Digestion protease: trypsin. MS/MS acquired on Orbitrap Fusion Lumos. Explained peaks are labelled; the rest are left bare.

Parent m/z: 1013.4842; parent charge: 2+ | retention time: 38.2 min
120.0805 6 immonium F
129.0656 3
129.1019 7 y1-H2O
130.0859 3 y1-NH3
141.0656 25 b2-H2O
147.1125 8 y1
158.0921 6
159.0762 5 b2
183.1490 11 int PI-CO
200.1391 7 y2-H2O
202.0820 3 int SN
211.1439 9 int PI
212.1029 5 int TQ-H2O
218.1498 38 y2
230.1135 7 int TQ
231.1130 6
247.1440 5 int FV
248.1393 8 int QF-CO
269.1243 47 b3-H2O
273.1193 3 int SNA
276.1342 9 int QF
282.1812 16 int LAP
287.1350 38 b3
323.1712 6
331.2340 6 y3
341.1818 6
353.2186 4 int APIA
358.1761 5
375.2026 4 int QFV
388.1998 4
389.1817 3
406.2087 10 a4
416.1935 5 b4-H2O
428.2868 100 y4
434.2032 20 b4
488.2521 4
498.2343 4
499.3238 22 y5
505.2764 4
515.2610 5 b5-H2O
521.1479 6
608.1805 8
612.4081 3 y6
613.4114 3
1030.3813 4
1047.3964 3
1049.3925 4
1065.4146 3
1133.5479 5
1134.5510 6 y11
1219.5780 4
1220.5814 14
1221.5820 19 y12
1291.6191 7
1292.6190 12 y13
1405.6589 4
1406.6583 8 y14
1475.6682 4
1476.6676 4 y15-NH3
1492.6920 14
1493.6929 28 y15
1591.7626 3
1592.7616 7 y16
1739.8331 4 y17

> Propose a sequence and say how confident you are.
GTQFVSNASCTTNCLAPIAK
Certainty: highly likely, 90%

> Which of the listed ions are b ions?
b2, b3 and b4.

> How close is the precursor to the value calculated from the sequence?
Compared with the calculated m/z (1013.4902), the error amounts to -6.0 ppm.

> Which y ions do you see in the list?
y1, y2, y3, y4, y5, y6, y11, y12, y13, y14, y15, y16 and y17.